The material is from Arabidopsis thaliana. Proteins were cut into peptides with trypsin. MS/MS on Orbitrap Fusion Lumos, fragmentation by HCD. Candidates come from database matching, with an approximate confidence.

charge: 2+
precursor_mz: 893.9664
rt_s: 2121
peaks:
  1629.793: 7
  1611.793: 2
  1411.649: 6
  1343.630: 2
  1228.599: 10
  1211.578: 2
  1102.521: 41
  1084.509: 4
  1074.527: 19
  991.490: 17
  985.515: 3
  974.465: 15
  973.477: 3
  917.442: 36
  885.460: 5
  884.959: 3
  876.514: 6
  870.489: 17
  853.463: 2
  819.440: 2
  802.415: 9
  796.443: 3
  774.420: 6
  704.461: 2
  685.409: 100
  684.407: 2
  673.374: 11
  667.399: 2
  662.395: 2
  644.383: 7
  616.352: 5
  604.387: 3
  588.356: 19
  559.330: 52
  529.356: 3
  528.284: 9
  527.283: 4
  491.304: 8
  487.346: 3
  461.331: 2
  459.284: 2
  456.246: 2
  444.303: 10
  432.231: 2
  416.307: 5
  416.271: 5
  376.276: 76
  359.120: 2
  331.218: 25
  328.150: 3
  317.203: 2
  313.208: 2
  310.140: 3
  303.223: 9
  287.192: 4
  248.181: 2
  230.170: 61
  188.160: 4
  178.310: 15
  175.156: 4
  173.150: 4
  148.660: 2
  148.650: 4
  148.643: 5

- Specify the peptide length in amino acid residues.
  The peptide is 13 residues long.

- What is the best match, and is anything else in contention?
  (+229.16)-TLDGGEDGQPPDK(+229.16)
Confidence in the match: 0.99

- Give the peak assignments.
  * 685.409 = y4
* 376.276 = y1
* 230.170 = whole tag
* 559.330 = b3
* 1102.521 = b9
* 917.442 = b7
* 331.218 = b1
* 588.356 = y3
* 1074.527 = a9
* 870.489 = y6
* 974.465 = b8
* 673.374 = b5
* 444.303 = b2
* 1228.599 = y10
* 802.415 = b6
* 303.223 = a1
* 491.304 = y2
* 774.420 = a6
* 1411.649 = b12
* 616.352 = b4
* 416.307 = a2
* 885.460 = p-NH3++
* 1084.509 = b9-H2O
* 884.959 = p-H2O++
* 985.515 = y7
* 310.140 = internal PPD
* 796.443 = y5-NH3
* 667.399 = y4-H2O
* 1343.630 = y11
* 853.463 = y6-NH3
* 1211.578 = y10-NH3
* 359.120 = internal DGGE